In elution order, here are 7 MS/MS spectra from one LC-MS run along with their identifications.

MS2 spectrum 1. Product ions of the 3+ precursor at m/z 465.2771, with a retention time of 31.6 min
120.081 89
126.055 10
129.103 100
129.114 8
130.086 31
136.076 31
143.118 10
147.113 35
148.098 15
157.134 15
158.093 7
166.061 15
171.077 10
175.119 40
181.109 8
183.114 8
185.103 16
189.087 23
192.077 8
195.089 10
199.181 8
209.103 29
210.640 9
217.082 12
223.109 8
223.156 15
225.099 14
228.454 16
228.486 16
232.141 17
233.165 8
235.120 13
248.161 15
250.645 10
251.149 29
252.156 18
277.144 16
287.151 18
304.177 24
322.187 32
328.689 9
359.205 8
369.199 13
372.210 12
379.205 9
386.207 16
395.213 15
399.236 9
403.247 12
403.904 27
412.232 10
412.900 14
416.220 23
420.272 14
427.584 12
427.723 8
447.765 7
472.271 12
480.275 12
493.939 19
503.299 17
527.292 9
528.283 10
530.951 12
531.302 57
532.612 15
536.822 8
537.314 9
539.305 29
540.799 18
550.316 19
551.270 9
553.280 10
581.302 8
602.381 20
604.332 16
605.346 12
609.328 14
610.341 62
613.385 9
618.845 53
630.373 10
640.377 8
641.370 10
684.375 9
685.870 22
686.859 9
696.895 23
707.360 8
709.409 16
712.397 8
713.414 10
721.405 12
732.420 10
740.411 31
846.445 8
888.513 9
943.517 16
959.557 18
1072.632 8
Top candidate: IAHLAGVKDQLTK
Certainty: 90%
Modifications: none | Intensity explained: 23%
Assignments: y1-18 129.103; y1-17 130.086; y1 147.113; a2 157.134; y2 248.161; b3-18 304.177; b3 322.187; y11(3+) 403.904; y12(3+) 427.584; y4-17 472.271; y9(2+) 480.275; y10(2+) 536.822; y5 604.332; y11(2+) 605.346; y6 732.420; y8 888.513; y9 959.557; y10 1072.632

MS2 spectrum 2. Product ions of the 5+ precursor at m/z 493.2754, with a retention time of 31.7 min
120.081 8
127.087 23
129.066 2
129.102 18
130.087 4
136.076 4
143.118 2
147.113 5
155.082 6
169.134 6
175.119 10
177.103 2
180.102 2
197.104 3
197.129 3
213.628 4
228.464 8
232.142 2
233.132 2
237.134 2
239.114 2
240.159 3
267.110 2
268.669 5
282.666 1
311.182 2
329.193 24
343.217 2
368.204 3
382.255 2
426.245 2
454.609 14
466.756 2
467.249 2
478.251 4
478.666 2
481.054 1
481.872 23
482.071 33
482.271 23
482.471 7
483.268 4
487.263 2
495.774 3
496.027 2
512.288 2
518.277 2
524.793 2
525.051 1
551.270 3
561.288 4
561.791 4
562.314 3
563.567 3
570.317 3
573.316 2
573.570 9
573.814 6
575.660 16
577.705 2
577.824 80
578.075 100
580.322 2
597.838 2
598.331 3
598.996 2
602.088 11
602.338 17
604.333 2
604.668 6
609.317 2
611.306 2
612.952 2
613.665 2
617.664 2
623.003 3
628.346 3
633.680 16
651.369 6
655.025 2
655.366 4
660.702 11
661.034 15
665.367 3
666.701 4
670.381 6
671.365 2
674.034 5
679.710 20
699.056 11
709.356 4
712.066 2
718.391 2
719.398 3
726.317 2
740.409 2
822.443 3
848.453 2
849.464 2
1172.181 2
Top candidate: GPGRPVSSPHELRRPVSGLGPPGR
Certainty: 99%
Modifications: none | Intensity explained: 41%
Assignments: a2 127.087; b2 155.082; y1 175.119; y4(2+) 213.628; y2 232.142; b5(2+) 233.132; b6(2+) 282.666; y3-18 311.182; y3 329.193; b4 368.204; y4 426.245; y13(3+) 454.609; y23(5+) 481.872; y23(5+)+i 482.071; y23(5+)+2i 482.271; y23(5+)+3i 482.471; y5 483.268; b11(2+) 551.270; y16(3+) 575.660; y17(3+) 604.668; b18(3+) 623.003; y18(3+) 633.680; b19(3+) 660.702; b19(3+)+i 661.034; y19(3+) 666.701; b20(3+) 679.710; y20(3+) 699.056; b21(3+) 712.066; y8 740.409; y9-17 822.443

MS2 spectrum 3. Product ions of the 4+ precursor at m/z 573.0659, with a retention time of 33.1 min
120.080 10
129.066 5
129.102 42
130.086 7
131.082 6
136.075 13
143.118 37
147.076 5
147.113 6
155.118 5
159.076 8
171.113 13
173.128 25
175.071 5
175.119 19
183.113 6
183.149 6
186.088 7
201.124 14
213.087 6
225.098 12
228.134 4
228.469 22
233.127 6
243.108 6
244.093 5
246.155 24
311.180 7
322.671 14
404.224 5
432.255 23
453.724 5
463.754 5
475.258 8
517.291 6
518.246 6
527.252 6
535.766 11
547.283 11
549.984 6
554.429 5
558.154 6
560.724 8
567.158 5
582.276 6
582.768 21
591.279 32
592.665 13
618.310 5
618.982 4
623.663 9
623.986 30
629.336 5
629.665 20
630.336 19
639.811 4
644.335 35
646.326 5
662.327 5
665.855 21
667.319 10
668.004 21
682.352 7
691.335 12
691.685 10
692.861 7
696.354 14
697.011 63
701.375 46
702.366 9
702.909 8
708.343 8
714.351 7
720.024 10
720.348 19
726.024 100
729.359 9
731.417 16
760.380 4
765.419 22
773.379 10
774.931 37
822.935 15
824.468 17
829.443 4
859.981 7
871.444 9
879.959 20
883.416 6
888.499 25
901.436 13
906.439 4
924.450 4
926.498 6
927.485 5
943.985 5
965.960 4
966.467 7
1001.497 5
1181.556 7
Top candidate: GLGTGQGAVSGPPRKPPGTVAGTAR
Certainty: 99%
Modifications: none | Intensity explained: 20%
Assignments: a2 143.118; b2 171.113; y1 175.119; b3 228.134; y2 246.155; y4 404.224; y10(2+) 463.754; y5 475.258; y17(3+) 549.984; y19(3+) 592.665; b21(3+) 629.336; y14(2+) 702.909; y15(2+) 731.417; y16(2+) 774.931; y17(2+) 824.468; y9 829.443; y18(2+) 859.981; y19(2+) 888.499; y10 926.498
Looks chimeric with: GPRPSGDKEEQPLQEPDSGLR [z=4] - b3 311.180; y4 432.255; y5 547.283; y6 644.335; y7 773.379; y8 901.436; b9 924.450; b11 1181.556

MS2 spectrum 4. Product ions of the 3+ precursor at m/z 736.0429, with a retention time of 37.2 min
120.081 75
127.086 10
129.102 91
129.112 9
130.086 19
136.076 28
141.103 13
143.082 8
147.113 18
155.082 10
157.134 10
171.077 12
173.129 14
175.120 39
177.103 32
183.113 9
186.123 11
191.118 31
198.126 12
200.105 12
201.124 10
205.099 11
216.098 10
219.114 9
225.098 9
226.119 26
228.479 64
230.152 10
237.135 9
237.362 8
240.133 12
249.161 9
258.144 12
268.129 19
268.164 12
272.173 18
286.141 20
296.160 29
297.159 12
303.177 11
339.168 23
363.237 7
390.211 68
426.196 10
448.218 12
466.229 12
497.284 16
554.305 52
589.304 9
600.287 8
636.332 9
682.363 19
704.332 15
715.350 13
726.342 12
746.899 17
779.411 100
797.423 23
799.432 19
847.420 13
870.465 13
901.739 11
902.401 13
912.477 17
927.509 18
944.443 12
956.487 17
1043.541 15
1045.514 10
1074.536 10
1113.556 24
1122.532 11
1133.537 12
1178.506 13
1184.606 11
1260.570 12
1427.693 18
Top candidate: [Gln->pyro-Glu]-QALSTETGKGKDVEPQGPPAGR
Certainty: 99%
Modifications: cyclisation to pyroglutamate on the N-terminus | Intensity explained: 35%
Assignments: Imm-R 129.112; a2 155.082; y1 175.120; internal PAG 226.119; a3 268.164; b3 296.160; y3 303.177; y8(2+) 390.211; b5-18 466.229; y5 497.284; y6 554.305; b12(2+) 600.287; y7 682.363; y15(2+) 746.899; y8 779.411; y16(2+) 797.423; y18(2+) 912.477; b10 956.487; y11 1122.532; b14 1427.693

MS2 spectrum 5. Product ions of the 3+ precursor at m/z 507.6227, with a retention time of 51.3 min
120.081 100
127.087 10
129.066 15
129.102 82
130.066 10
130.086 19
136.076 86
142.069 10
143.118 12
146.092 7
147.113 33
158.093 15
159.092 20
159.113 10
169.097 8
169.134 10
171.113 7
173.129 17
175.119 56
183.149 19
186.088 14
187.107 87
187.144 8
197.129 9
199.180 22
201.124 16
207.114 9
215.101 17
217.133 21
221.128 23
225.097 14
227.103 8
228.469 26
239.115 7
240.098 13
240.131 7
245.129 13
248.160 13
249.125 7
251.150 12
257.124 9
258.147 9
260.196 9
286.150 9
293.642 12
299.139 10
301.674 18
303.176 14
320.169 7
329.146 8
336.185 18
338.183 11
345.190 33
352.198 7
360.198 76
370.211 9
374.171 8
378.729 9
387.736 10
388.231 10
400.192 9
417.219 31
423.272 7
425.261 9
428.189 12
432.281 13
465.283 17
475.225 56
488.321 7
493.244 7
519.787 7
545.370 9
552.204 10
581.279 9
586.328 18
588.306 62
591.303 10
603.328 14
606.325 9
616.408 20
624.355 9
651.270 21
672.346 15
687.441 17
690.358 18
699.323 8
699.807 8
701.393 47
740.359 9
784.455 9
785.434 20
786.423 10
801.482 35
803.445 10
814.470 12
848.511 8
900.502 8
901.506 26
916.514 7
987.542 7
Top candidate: QQILHSIIIDGQR
Certainty: 99%
Modifications: none | Intensity explained: 31%
Assignments: y1-17 158.093; y1 175.119; b2-18 239.115; b2-17 240.098; b2 257.124; y2-17 286.150; b5-18(2+) 301.674; y2 303.176; internal LHS-18 320.169; internal LHS 338.183; b6-18(2+) 345.190; b3-18 352.198; y3 360.198; b3 370.211; b4-18 465.283; y4 475.225; y9(2+) 519.787; y5 588.306; b5-17 603.328; y11-17(2+) 624.355; b6-17 690.358; y6 701.393; b7-17 803.445; y7 814.470; y8 901.506; b8-17 916.514

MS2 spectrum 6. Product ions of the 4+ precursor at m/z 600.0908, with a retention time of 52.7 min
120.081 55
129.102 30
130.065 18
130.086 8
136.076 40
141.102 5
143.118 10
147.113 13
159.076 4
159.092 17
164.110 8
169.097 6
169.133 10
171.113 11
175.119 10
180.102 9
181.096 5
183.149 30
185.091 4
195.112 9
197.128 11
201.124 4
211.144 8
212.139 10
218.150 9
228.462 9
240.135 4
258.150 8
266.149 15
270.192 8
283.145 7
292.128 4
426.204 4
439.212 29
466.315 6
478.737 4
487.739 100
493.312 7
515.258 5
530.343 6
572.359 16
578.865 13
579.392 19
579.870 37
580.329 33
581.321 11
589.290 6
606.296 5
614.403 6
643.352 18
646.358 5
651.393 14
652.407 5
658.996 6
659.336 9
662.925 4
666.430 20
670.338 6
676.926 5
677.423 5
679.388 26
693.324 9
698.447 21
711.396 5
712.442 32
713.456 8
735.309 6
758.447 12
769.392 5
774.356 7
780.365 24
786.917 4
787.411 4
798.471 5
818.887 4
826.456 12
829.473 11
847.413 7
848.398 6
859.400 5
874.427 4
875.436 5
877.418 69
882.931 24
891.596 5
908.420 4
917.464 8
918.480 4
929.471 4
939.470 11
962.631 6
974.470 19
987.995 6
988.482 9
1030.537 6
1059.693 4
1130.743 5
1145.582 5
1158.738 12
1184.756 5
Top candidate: RIPVLSPKPVAPPAPPSSSQLCR
Certainty: 99%
Modifications: none | Intensity explained: 35%
Assignments: y1 175.119; internal APP 266.149; b2 270.192; y8(2+) 439.212; b4 466.315; y9-18(2+) 478.737; y9(2+) 487.739; internal PKPVA 493.312; b5 579.392; b11(2+) 579.870; y5 606.296; b6 666.430; b13(2+) 676.926; b13(2+)+i 677.423; b14(2+) 712.442; y7 780.365; y8-18 859.400; y8 877.418; y9 974.470; a11 1130.743; b11 1158.738

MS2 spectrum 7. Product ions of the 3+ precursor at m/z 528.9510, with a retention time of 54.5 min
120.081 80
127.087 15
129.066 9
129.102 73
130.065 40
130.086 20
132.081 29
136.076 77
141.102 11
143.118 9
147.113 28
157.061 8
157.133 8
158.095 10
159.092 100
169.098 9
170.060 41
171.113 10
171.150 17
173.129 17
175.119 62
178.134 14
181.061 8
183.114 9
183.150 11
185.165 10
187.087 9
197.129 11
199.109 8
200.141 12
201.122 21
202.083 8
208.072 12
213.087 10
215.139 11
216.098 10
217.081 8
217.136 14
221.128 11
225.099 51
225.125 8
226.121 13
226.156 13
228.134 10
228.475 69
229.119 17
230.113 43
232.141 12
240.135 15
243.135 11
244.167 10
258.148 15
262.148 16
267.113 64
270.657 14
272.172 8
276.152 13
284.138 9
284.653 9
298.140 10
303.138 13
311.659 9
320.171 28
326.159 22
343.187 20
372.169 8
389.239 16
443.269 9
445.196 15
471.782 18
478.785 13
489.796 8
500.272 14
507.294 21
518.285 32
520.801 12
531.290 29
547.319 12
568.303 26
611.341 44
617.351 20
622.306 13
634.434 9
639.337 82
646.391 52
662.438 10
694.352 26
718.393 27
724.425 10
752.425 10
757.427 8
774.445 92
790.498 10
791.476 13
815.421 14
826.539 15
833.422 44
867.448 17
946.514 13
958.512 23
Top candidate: WRPQALDTVELEK
Certainty: 99%
Modifications: none | Intensity explained: 36%
Assignments: y1-18 129.102; y2-17(2+) 130.065; y1-17 130.086; y1 147.113; Imm-W 159.092; y2-18 258.148; y2 276.152; b4(2+) 284.653; b5-17(2+) 311.659; b5(2+) 320.171; b2-17 326.159; b2 343.187; y3 389.239; internal DTVE 445.196; y4-18 500.272; y4 518.285; b4 568.303; a5 611.341; y5 617.351; b5-17 622.306; b5 639.337; y6 718.393; a6 724.425; b6 752.425; y7-18 815.421; y7 833.422; b7 867.448; y8 946.514

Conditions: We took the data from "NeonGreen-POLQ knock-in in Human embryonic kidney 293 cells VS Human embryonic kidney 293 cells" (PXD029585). The sample was sourced from Homo sapiens. Nuclear extracts (5 mg) immunoprecipitated with mNeonGreen-Trap magnetic agarose beads, on-bead trypsin/LysC digestion, C18 StageTip desalting; label-free nanoLC-MS/MS on Orbitrap Exploris 480. Sample conditions: strain: HEK-293T; material: nuclear extract; extract: mNeonGreen-Trap immunoprecipitation. Enzymatic digestion was performed using trypsin. MS2 spectra: HCD, acquired on Orbitrap Exploris 480.